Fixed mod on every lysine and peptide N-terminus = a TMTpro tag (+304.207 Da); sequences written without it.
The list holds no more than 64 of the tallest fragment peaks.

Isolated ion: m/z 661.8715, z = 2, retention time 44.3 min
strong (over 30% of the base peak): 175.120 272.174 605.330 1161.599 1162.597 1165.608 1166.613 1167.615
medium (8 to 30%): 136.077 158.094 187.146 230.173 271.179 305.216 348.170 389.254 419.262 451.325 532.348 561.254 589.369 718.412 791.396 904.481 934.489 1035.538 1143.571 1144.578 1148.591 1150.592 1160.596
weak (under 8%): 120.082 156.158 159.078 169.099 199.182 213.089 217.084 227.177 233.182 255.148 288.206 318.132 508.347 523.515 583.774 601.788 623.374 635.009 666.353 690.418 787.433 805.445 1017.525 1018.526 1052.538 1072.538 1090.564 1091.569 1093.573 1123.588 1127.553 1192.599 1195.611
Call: NLGESETLR, 0.99
Modifications: only the fixed ones | Elemental formula: C49[13C]7H96N14[15N]2O20 | Calculated monoisotopic mass: 1321.7162 Da | Cleavages seen: 8 of 8 | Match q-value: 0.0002 | Protein: Zinc finger HIT domain-containing protein 3 (Znhit3, Q9CQK1) | Residues the ladder does not order: none
Peak identities: y1 at 175.120 | y2 at 288.206 | y3 at 389.254 | y5 at 605.330 | y7 at 791.396 | y8 at 904.481 | b1 at 419.262 | b2 at 532.348 | b3 at 589.369 | b4 at 718.412 | b5 at 805.445 | b6 at 934.489 | b7 at 1035.538 | y1-NH3 at 158.094 | y2-NH3 at 271.179 | b5-H2O at 787.433 | b7-H2O at 1017.525 | a4 at 690.418 | int. SET at 318.132 | cleaved tag at 305.216

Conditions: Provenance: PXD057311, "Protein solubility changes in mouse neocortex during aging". The sample comes from Mus musculus. Recorded for this sample: run type: fraction series; material: neocortex; fraction: basic pH fraction 42. Digested with trypsin. Acquired on Orbitrap Exploris 480 with HCD.